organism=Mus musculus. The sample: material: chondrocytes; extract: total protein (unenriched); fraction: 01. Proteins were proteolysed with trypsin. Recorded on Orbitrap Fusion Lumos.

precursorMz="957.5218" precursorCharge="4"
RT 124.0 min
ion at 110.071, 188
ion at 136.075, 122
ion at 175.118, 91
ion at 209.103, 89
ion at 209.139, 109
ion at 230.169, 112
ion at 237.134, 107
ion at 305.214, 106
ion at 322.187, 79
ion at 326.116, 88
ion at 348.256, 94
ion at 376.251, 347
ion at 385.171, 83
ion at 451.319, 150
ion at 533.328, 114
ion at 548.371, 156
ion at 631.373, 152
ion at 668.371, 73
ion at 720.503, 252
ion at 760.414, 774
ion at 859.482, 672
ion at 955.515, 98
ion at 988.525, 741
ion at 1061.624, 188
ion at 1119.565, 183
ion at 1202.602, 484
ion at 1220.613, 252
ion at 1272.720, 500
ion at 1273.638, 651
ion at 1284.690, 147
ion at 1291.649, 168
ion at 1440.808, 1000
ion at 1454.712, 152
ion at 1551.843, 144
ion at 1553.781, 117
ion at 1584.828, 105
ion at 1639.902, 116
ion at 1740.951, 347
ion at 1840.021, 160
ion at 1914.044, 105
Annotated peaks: y1+ +R = 175.118; y3+ +LK[TMTpro] = 720.503; y6+ +PED = 1061.624; y8+ +PN = 1272.720; y10+ +PA = 1440.808; y12+ +AQ = 1639.902; y13+ +T = 1740.951; y14+ +V = 1840.021; b1+ +[TMTpro]-A = 376.251; b4+ +PSA = 631.373; b5+ +E = 760.414; b6+ +V = 859.482; b7+ +E = 988.525; b8+ +M = 1119.565; b9+ +T = 1220.613; b10+ +A = 1291.649; b11+ +Y = 1454.712; b12+ +V = 1553.781; y11-NH3+ = 1551.843; b9-H2O+ = 1202.602; b10-H2O+ = 1273.638; a1+ = 348.256; int(AH) = 209.103; int(HV-CO) = 209.139; int(HV) = 237.134; int(LAH) = 322.187; int(PSAE) = 385.171; H immonium = 110.071; Y immonium = 136.075; intact tag = 305.214
Possible peptides:
1. [TMTpro]-APSAEVEMTAYVILAHVTAQPAPNPEDLK[TMTpro]R: 0.99
Modified residues: a TMTpro tag on the N-terminus and a TMTpro tag on K29 | Calculated mass: 3826.0584 Da | Bonds covered: 18 of 29 | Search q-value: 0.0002 | Protein match: Alpha-2-macroglobulin (A2M, Q7SIH1) | Position in protein: 1238-1267 | Taxon: Bos taurus | Measured neutral mass: 3826.058 Da | Stretches of unproven order: P2-A4, I13-H16, A19-Q20, P21-A22, P23-N24, P25-D27, L28-K29